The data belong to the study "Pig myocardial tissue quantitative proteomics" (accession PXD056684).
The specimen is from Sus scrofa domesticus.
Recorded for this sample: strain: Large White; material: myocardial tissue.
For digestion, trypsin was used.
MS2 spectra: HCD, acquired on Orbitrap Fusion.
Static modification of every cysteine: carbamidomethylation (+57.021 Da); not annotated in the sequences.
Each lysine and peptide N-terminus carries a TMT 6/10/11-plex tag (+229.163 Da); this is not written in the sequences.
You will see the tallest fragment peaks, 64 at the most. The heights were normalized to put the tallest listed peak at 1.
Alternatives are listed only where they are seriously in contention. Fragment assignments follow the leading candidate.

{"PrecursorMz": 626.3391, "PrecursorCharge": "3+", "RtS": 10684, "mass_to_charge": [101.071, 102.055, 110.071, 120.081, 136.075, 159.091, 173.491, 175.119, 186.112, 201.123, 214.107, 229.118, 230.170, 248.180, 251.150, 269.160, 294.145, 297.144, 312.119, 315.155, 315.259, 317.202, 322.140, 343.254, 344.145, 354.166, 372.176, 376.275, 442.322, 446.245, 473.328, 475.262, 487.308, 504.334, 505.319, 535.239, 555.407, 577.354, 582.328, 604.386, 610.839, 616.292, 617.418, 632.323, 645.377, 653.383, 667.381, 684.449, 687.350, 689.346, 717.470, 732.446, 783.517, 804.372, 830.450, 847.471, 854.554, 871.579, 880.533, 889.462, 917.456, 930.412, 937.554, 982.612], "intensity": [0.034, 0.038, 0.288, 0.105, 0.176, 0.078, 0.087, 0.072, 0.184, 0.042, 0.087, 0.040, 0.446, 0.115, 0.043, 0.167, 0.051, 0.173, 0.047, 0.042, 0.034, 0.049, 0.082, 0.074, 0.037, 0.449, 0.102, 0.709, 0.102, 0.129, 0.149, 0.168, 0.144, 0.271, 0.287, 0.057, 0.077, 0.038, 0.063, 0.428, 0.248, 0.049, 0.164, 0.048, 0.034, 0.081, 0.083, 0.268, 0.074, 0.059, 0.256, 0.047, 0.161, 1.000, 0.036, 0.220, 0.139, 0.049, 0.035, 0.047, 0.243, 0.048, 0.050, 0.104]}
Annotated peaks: 376.28: y1 +K, 504.33: y2 +Q, 617.42: y3 +L, 732.45: y4 +D, 847.47: y5 +N[Deamidated], 317.20: b1 +S, 446.25: b2 +E, 632.32: b3 +W, 689.35: b4 +G, 804.37: b5 +D, 917.46: b6 +L, 487.31: y2-NH3, 830.45: y5-NH3, 889.46: a6, 344.15: LN[Deamidated]D internal, 101.07: Imm-Q, 102.06: Imm-E, 159.09: Imm-W, 230.17: tag ion
Sequence: SEWGDLLN[Deamidated]DLQK (very high)
Modifications: deamidation on N8 | Monoisotopic mass: 1875.9984 Da | Mass error: -1.6 ppm | Share of listed intensity explained: 41% | Backbone bonds with an ion: 11 of 11 | Neutral mass: 1875.995 Da | Stretches of unproven order: none